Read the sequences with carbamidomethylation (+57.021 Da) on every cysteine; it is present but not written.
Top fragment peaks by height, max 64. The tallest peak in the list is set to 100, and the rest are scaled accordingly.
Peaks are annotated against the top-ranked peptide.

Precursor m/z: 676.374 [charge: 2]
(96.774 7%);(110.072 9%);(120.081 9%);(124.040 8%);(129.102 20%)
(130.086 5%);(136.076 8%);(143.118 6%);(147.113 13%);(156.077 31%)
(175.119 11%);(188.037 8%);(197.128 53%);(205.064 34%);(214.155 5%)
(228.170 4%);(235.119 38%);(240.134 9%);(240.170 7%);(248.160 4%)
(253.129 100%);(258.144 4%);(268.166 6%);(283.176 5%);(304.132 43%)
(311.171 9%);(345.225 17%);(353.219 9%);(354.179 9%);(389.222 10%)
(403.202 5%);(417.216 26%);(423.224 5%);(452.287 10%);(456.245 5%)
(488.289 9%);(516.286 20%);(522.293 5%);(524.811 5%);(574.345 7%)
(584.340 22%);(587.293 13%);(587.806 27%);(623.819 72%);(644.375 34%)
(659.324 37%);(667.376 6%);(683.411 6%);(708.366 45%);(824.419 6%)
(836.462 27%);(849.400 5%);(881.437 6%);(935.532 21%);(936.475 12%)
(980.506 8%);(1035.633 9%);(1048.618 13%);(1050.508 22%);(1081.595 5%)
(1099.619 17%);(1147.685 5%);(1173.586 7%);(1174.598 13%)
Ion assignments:
| m/z | ion |
|---|---|
| 110.072 | Imm-H |
| 156.077 | y1 |
| 205.064 | b2 |
| 228.170 | internal-VK |
| 235.119 | y2-H2O |
| 240.134 | b3-CH4SO |
| 253.129 | y2 |
| 258.144 | internal-GSI |
| 283.176 | internal-KPG |
| 304.132 | b3 |
| 353.219 | b4-CH4SO |
| 354.179 | y3 |
| 389.222 | a4 |
| 417.216 | b4 |
| 452.287 | b5-CH4SO |
| 456.245 | internal-PGSIT |
| 488.289 | a5 |
| 516.286 | b5 |
| 524.811 | y10^2 |
| 574.345 | y11^2 |
| 644.375 | b6 |
| 708.366 | y7 |
| 836.462 | y8 |
| 935.532 | y9 |
| 1048.618 | y10 |
| 1099.619 | b11 |
| 1147.685 | y11 |
Rank 1: GM[+15.9949]VLVKPGSITPH [almost certain]
Elemental formula: C60H102N16O17S | Calculated mass: 1350.7330 Da | Matched intensity: 53% | Bond coverage: 8 of 12 | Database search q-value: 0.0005 | Precursor neutral mass: 1350.733 Da

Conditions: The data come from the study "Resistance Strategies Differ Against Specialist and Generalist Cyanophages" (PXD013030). Sample details: organism: Synechococcus; treatment: cyanophage infection. The peptides come from proteins digested with trypsin. Instrument: Q Exactive, HCD.